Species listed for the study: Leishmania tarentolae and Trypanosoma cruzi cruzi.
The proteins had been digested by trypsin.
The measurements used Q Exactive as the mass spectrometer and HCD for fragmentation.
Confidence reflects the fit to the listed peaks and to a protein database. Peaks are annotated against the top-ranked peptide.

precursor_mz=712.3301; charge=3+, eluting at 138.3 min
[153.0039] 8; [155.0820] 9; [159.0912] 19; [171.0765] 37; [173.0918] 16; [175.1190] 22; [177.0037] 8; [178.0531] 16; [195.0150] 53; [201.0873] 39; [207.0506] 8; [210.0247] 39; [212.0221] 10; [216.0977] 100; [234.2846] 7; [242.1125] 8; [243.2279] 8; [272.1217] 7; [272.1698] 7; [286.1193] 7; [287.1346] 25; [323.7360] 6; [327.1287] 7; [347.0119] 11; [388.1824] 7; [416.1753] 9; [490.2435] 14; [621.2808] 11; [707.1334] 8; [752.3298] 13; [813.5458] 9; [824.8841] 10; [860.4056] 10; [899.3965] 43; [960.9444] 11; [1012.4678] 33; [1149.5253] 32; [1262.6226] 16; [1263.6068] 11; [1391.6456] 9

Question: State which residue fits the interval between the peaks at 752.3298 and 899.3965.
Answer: Measured gap 147.0667 versus residue mass 147.0684: a match to phenylalanine (F).

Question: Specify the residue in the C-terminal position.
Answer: Residue: arginine (R).

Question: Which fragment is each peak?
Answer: [(175.1190, "y1"), (490.2435, "y3"), (621.2808, "y4"), (752.3298, "y5"), (899.3965, "y6"), (1012.4678, "y7"), (1149.5253, "y8"), (1262.6226, "y9"), (824.8841, "y13²⁺"), (860.4056, "y14²⁺"), (216.0977, "b3"), (287.1346, "b4"), (416.1753, "b5"), (388.1824, "a5"), (173.0918, "internal-AE-CO"), (201.0873, "internal-AE"), (272.1217, "internal-AAE"), (159.0912, "imm W")]

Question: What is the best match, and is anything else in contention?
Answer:
#1 SGAAEAEEGALHLFMMWER (prob. 99%)